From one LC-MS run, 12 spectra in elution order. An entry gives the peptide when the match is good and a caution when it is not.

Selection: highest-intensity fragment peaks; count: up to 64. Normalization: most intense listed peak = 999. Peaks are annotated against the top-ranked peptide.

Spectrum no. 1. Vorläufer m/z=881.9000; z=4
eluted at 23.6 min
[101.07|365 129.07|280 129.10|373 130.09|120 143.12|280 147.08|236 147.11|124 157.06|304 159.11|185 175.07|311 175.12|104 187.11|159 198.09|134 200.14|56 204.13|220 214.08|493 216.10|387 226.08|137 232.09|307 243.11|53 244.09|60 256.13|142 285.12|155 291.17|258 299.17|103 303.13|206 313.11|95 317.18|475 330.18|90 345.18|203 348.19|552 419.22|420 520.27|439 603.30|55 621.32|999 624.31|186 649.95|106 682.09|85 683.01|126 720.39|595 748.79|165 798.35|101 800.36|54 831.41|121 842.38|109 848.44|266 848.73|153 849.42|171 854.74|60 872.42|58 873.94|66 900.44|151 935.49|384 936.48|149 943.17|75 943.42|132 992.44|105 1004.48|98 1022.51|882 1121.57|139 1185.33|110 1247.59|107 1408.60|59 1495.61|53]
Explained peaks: 101.07 is Imm-Q | 129.07 is internal-AG | 129.10 is y1-H2O | 130.09 is y1-NH3 | 147.08 is a2 | 147.11 is y1 | 157.06 is b2-H2O | 175.07 is b2 | 187.11 is y2-NH3 | 198.09 is internal-SQ-H2O | 204.13 is y2 | 214.08 is b3-H2O | 216.10 is internal-SQ | 232.09 is b3 | 244.09 is internal-QN[+0.9840] | 285.12 is internal-SSQ-H2O | 291.17 is y3 | 303.13 is internal-SSQ | 317.18 is a4 | 330.18 is y4-H2O | 345.18 is b4 | 348.19 is y4 | 419.22 is y5 | 520.27 is y6 | 603.30 is y7-H2O | 621.32 is y7 | 720.39 is y8 | 831.41 is y9-NH3 | 848.44 is y9 | 935.49 is y10 | 1022.51 is y11 | 1121.57 is y12
First choice: SSGISSQN[+0.9840]SSTSDGDRSVSSQSSSSVSSQVTTAGSGK
Probability correct: 30%
Alternative assignments: SSGISSQNSSTSDGDRSVSSQSSSSVSSQVTTAGSGK isolated at M+1 (25%); SSGISSQ[+0.9840]NSSTSDGDRSVSSQSSSSVSSQVTTAGSGK (15%); SSGISSQNSSTSDGDRSVSSQ[+0.9840]SSSSVSSQVTTAGSGK (15%)

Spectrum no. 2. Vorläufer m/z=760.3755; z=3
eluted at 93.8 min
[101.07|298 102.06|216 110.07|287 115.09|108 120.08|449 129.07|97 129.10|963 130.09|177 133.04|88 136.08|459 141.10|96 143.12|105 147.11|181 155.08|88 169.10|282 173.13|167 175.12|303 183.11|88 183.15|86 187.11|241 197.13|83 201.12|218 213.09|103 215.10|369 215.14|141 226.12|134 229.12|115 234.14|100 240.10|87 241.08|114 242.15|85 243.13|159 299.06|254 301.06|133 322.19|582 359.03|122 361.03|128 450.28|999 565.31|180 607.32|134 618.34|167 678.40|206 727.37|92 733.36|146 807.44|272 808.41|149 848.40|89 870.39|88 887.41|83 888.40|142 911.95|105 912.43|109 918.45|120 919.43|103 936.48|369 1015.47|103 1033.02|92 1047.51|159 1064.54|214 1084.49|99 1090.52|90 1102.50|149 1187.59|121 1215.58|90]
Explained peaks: 101.07 is Imm-Q | 102.06 is Imm-E | 120.08 is Imm-F | 129.10 is y1-H2O | 130.09 is y1-NH3 | 133.04 is Imm-C(cam) | 147.11 is y1 | 187.11 is a2 | 215.10 is b2 | 450.28 is y3 | 565.31 is y4 | 678.40 is y5 | 727.37 is b6 | 807.44 is y6 | 887.41 is b7 | 911.95 is y14²⁺ | 936.48 is y7 | 1015.47 is b8 | 1033.02 is y16²⁺ | 1047.51 is y8-NH3 | 1064.54 is y8 | 1084.49 is b9-H2O | 1090.52 is y17²⁺ | 1102.50 is b9 | 1187.59 is a10 | 1215.58 is b10
First choice: VDLENRC[+57.0215]QSLQEELDFRK
Probability correct: 99%

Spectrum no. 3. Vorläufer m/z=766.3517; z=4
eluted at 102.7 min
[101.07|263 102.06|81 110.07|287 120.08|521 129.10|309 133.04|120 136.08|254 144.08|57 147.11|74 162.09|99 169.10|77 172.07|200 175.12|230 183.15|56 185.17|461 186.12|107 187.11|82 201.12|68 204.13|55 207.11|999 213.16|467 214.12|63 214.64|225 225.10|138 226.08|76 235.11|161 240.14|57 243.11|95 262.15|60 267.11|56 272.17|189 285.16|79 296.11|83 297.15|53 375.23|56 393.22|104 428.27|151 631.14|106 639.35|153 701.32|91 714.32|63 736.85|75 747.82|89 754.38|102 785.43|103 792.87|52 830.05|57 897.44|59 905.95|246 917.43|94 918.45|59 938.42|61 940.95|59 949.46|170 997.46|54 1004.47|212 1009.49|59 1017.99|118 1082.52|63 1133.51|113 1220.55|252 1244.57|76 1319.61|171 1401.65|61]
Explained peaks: 101.07 is Imm-Q | 102.06 is Imm-E | 110.07 is Imm-H | 120.08 is Imm-F | 133.04 is Imm-C(cam) | 136.08 is Imm-Y | 175.12 is y1 | 186.12 is internal-NV-CO | 207.11 is a2 | 214.12 is internal-NV | 214.64 is y3²⁺ | 225.10 is internal-HS | 235.11 is b2 | 243.11 is internal-QN | 267.11 is internal-EH | 272.17 is y2 | 393.22 is y6²⁺ | 428.27 is y3 | 736.85 is y12²⁺ | 785.43 is y6 | 897.44 is y15-NH3²⁺ | 905.95 is y15²⁺ | 940.95 is y16-NH3²⁺ | 949.46 is y16²⁺ | 997.46 is y8-NH3 | 1009.49 is y17-NH3²⁺ | 1017.99 is y17²⁺ | 1082.52 is y18²⁺
First choice: SFQNVC[+57.0215]YEHSPLQMNNVNDLEDRPR
Probability correct: 90%

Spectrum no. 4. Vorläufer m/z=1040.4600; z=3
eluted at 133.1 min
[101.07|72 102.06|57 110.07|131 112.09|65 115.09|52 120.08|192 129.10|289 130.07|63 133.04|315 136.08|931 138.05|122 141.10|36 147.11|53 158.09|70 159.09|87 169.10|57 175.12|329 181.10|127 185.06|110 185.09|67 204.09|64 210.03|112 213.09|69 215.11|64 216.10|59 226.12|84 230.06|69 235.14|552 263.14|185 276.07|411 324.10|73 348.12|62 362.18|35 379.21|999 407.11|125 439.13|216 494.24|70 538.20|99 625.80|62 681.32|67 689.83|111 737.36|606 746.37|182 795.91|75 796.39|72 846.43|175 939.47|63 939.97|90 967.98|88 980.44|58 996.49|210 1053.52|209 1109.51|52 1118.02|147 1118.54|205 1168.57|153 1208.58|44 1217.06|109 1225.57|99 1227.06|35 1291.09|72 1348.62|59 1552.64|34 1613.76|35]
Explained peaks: 101.07 is Imm-Q | 102.06 is Imm-E | 112.09 is Imm-R-NH3 | 120.08 is Imm-F | 133.04 is Imm-C(cam) | 136.08 is Imm-Y | 158.09 is y1-NH3 | 159.09 is Imm-W | 175.12 is y1 | 215.11 is y2-NH3 | 216.10 is internal-NT | 235.14 is a2 | 263.14 is b2 | 276.07 is internal-C[+57.0215]D | 324.10 is internal-YC[+57.0215] | 362.18 is y3-NH3 | 379.21 is y3 | 407.11 is internal-C[+57.0215]DM | 439.13 is internal-YC[+57.0215]D | 494.24 is y4 | 538.20 is b4 | 625.80 is y11²⁺ | 681.32 is y12-NH3²⁺ | 689.83 is y12²⁺ | 737.36 is y7 | 746.37 is y13²⁺ | 795.91 is y14²⁺ | 846.43 is y15²⁺ | 939.47 is y16²⁺ | 939.97 is y16²⁺ iso1 | 967.98 is y17²⁺ | 980.44 is y9 | 996.49 is y18²⁺ | 1053.52 is y19²⁺ | 1109.51 is y20-NH3²⁺ | 1118.02 is y20²⁺ | 1118.54 is y10-H2O | 1168.57 is y21²⁺ | 1217.06 is y22-NH3²⁺ | 1225.57 is y22²⁺ | 1291.09 is y23²⁺ | 1348.62 is y24²⁺
First choice: VYC[+57.0215]DMNTENGGWTVIQNRQDGSVDFGR isolated at M+1
Probability correct: 90%

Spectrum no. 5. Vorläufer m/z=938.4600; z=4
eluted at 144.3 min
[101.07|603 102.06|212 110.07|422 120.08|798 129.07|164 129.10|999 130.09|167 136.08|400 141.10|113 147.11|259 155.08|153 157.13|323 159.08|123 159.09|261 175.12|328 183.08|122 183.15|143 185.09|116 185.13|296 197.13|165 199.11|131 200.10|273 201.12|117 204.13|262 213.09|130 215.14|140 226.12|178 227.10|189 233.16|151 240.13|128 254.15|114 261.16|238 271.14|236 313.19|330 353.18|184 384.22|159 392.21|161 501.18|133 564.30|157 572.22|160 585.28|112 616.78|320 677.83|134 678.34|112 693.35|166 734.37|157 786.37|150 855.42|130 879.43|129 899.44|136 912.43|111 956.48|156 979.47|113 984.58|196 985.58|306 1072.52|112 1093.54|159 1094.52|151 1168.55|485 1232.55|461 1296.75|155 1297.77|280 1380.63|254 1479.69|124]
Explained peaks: 101.07 is Imm-Q | 102.06 is Imm-E | 110.07 is Imm-H | 120.08 is Imm-F | 129.10 is y1-H2O | 130.09 is y1-NH3 | 147.11 is y1 | 157.13 is a2 | 159.09 is Imm-W | 185.13 is b2 | 204.13 is y2 | 271.14 is internal-AQA | 313.19 is b3 | 384.22 is b4 | 392.21 is y4 | 564.30 is y6 | 677.83 is b11²⁺ | 693.35 is y7 | 734.37 is b12²⁺ | 912.43 is y18-NH3²⁺ | 1093.54 is y11 | 1380.63 is y14 | 1479.69 is y15
First choice: LAQAWFNTHRELLESNFTLVGDDGTNKEATSTGK
Probability correct: 90%

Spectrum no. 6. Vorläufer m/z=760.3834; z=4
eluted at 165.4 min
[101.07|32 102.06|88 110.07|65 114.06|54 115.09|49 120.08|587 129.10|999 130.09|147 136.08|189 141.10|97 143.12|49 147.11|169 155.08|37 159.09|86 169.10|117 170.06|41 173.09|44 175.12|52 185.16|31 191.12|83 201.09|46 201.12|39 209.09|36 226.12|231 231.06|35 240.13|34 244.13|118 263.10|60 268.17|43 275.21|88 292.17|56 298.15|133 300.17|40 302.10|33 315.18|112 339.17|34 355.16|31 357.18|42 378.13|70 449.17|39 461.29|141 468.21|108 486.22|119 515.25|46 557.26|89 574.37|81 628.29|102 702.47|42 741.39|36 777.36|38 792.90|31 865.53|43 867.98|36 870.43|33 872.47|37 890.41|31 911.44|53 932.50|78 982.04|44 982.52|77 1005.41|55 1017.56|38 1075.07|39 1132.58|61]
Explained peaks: 102.06 is Imm-E | 114.06 is b1 | 120.08 is Imm-F | 129.10 is y1-H2O | 130.09 is y1-NH3 | 136.08 is Imm-Y | 147.11 is y1 | 159.09 is Imm-W | 201.09 is a2 | 231.06 is internal-DD | 244.13 is internal-DK | 263.10 is internal-FD | 275.21 is y2 | 292.17 is internal-YK | 300.17 is internal-IW | 302.10 is internal-DDA | 315.18 is internal-WK | 339.17 is b3-H2O | 357.18 is b3 | 378.13 is internal-FDD | 449.17 is internal-AFDD | 461.29 is y3 | 468.21 is b4-H2O | 486.22 is b4 | 557.26 is b5 | 574.37 is y4 | 628.29 is b6 | 702.47 is y5 | 865.53 is y6 | 867.98 is y13²⁺ | 932.50 is y14²⁺ | 982.04 is y15²⁺ | 1005.41 is b9 | 1017.56 is y16²⁺ | 1075.07 is y17²⁺ | 1132.58 is y18²⁺
First choice: [+42.0106]-ADKEAAFDDAVEERVINEEYKIWKK
Probability correct: 99%

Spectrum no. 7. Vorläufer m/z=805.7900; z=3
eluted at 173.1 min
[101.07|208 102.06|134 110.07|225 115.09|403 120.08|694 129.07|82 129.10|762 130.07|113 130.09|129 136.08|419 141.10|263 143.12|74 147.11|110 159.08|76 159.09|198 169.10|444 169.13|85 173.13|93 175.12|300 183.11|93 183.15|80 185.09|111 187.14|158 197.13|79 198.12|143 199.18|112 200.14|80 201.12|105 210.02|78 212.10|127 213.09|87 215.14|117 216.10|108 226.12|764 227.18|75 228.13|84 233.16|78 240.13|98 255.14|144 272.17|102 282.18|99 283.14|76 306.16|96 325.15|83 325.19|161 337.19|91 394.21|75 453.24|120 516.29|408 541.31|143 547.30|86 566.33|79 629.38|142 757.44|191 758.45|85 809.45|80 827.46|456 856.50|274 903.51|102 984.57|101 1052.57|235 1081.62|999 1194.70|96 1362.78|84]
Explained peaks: 101.07 is Imm-Q | 120.08 is Imm-F | 175.12 is y1 | 183.11 is b2-NH3 | 200.14 is b2 | 255.14 is y2-NH3 | 272.17 is y2 | 282.18 is internal-PAL | 325.19 is internal-PQV | 453.24 is internal-PQVQ | 516.29 is y4 | 541.31 is y9²⁺ | 566.33 is internal-PQVQI | 629.38 is y5 | 757.44 is y6 | 809.45 is b8-H2O | 827.46 is b8 | 856.50 is y7 | 984.57 is y8 | 1052.57 is b10 | 1081.62 is y9 | 1194.70 is y10 | 1362.78 is y12
First choice: KALLQDSAPQPALPQVQIPFPR isolated at M+1
Probability correct: 90%

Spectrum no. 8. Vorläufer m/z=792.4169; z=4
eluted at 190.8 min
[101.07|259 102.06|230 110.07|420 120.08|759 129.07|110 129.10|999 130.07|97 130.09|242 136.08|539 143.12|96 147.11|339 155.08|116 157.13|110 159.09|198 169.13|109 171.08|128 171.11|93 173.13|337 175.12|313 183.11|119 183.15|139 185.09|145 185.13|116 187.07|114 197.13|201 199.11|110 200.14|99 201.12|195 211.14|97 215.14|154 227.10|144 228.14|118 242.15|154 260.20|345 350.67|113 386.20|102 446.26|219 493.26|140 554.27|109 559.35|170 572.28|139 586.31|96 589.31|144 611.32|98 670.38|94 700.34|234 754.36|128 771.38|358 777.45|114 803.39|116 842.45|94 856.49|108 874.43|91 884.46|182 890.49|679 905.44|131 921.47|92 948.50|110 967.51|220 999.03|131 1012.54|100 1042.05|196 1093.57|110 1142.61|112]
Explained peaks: 101.07 is Imm-Q | 102.06 is Imm-E | 110.07 is Imm-H | 120.08 is Imm-F | 129.10 is y1-H2O | 130.09 is y1-NH3 | 143.12 is internal-LG-CO | 147.11 is y1 | 157.13 is internal-AL-CO | 171.11 is internal-LG | 173.13 is internal-TV-CO | 183.11 is internal-TV-H2O | 185.13 is internal-AL | 187.07 is internal-GE | 197.13 is internal-LT-H2O | 199.11 is internal-PE-CO | 201.12 is internal-TV | 215.14 is internal-LT | 227.10 is internal-PE | 242.15 is internal-LQ | 260.20 is y2 | 350.67 is b6²⁺ | 386.20 is b7²⁺ | 446.26 is y4 | 493.26 is b9²⁺ | 554.27 is b5-H2O | 559.35 is y5 | 572.28 is b5 | 586.31 is b11²⁺ | 670.38 is y6-NH3 | 700.34 is b6 | 754.36 is b7-NH3 | 771.38 is b7 | 777.45 is y13²⁺ | 884.46 is b8 | 890.49 is y15²⁺ | 967.51 is b9-H2O | 1042.05 is y18²⁺
First choice: [-17.0265]-QGFKQQALTVSTDPEHRFELALQLGELK
Probability correct: 90%

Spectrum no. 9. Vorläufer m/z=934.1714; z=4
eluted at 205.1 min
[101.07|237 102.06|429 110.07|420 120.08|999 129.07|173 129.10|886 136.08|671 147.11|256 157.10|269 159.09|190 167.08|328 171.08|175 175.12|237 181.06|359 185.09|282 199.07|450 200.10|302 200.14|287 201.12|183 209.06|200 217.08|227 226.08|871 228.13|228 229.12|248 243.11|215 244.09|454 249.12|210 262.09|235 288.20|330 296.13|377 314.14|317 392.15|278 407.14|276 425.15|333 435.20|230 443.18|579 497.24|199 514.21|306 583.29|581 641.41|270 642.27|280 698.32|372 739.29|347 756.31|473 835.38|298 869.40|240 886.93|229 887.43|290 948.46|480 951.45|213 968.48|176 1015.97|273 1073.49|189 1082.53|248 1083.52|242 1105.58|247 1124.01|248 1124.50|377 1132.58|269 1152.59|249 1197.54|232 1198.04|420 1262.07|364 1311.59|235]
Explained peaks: 101.07 is Imm-Q | 102.06 is a1 | 110.07 is Imm-H | 120.08 is Imm-F | 129.10 is y1-H2O | 136.08 is Imm-Y | 147.11 is y1 | 226.08 is b2-H2O | 244.09 is b2 | 443.18 is internal-PSEE | 514.21 is internal-PSEEA | 583.29 is y4 | 642.27 is internal-PSEEAQ | 698.32 is y5 | 739.29 is b7-H2O | 835.38 is y6 | 886.93 is y14²⁺ | 887.43 is y14²⁺ iso1 | 948.46 is y7 | 951.45 is y15²⁺ | 1015.97 is y16²⁺ | 1073.49 is y17²⁺ | 1124.01 is y18²⁺ | 1124.50 is y18²⁺ iso1 | 1197.54 is y19²⁺ | 1198.04 is y19²⁺ iso1 | 1262.07 is y20²⁺ | 1311.59 is y21²⁺
First choice: ENPSEEAQNLVEFTDEEGYGRYLDLHDC[+57.0215]YLK
Probability correct: 90%

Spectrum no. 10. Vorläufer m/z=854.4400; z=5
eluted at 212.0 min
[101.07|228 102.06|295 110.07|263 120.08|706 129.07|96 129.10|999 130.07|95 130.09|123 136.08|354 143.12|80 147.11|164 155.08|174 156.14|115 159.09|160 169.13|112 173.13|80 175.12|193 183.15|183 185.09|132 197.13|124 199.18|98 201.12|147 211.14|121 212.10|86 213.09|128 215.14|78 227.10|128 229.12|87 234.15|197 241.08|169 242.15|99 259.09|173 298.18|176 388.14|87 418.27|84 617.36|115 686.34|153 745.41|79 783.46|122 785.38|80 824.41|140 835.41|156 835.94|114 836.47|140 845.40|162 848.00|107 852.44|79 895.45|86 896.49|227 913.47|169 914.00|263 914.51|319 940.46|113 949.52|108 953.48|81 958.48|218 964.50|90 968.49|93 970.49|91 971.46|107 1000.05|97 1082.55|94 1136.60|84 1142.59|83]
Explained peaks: 101.07 is Imm-Q | 102.06 is Imm-E | 110.07 is Imm-H | 120.08 is Imm-F | 129.10 is y1-H2O | 130.09 is y1-NH3 | 147.11 is y1 | 159.09 is Imm-W | 201.12 is y4-NH3²⁺ | 234.15 is y2 | 298.18 is internal-SLP | 388.14 is internal-EEE | 418.27 is y4 | 617.36 is y6 | 745.41 is y7 | 785.38 is b14-NH3²⁺ | 845.40 is b7 | 914.00 is y16²⁺ | 940.46 is b8-H2O | 949.52 is y17²⁺ | 958.48 is b8 | 1000.05 is y18²⁺
First choice: LKEEEESLPGFVN[+0.9840]LHSTETQTAGVIDRWELLQAQALSK
Probability correct: 50%
Alternative assignments: LKEEEESLPGFVNLHSTETQ[+0.9840]TAGVIDRWELLQAQALSK (30%); LKEEEESLPGFVNLHSTETQTAGVIDRWELLQAQALSK isolated at M+1 (5%)

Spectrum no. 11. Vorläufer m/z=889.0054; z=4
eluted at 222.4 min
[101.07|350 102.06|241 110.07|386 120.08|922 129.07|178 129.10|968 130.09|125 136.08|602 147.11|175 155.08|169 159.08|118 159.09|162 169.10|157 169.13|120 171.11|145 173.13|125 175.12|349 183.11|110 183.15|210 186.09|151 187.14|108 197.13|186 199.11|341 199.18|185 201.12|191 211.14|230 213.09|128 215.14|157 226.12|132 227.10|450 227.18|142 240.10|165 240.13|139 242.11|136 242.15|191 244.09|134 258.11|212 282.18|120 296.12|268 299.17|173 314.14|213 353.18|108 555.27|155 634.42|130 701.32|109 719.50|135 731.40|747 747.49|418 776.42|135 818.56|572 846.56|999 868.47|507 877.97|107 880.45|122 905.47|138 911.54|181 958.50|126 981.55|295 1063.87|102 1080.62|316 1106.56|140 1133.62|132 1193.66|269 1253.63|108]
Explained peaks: 101.07 is Imm-Q | 102.06 is Imm-E | 110.07 is Imm-H | 120.08 is Imm-F | 175.12 is y1 | 242.11 is internal-PGS | 282.18 is internal-PAL | 296.12 is internal-PES-H2O | 314.14 is internal-PES | 555.27 is internal-PESLQ | 719.50 is a7 | 731.40 is y7 | 747.49 is b7 | 818.56 is a8 | 846.56 is b8 | 868.47 is y8 | 981.55 is y9 | 1080.62 is y10
First choice: RPIVPALVPESLQEQIQSNFIIVIHPGSTTLR
Probability correct: 90%

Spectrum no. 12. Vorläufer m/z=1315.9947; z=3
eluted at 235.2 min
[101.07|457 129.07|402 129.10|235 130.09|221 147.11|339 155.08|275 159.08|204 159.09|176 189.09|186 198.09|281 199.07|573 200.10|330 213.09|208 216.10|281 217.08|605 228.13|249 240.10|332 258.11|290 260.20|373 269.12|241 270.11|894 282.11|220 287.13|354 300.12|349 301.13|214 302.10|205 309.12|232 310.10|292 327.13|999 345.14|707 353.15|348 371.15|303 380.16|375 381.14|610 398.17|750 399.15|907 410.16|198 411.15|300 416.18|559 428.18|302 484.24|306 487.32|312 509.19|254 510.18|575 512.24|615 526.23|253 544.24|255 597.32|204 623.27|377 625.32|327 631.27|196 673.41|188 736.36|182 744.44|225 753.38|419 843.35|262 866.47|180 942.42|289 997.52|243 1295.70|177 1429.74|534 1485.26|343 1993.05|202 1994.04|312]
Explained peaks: 101.07 is a2 | 129.07 is b2 | 129.10 is y1-H2O | 130.09 is y1-NH3 | 147.11 is y1 | 159.09 is Imm-W | 198.09 is internal-GGT-H2O | 200.10 is b3 | 216.10 is internal-GGT | 228.13 is internal-LGG | 260.20 is y2 | 269.12 is b4-H2O | 270.11 is internal-PGD | 287.13 is b4 | 302.10 is internal-GDE | 327.13 is internal-SEQ-H2O | 345.14 is internal-SEQ | 398.17 is b5-H2O | 416.18 is b5 | 487.32 is y4 | 512.24 is internal-PGDEI | 526.23 is b6-H2O | 544.24 is b6 | 625.32 is internal-PGDEIL | 631.27 is b7 | 673.41 is y5 | 744.44 is y6 | 843.35 is b9-H2O | 942.42 is b10-H2O | 1429.74 is y26²⁺ | 1485.26 is y27-NH3²⁺ | 1993.05 is y18
First choice: GAASEQSETVQPGDEILQLGGTAMQGLTRFEAWNIIK
Probability correct: 90%

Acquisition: Derived from Homo sapiens. The sample: material: peripheral blood mononuclear cells; treatment: inflammatory stimulation plus dexamethasone; extract: nuclear proteins; method: Q Exactive LC-MS/MS. Digestion protease: trypsin. The experiment used HCD for fragmentation.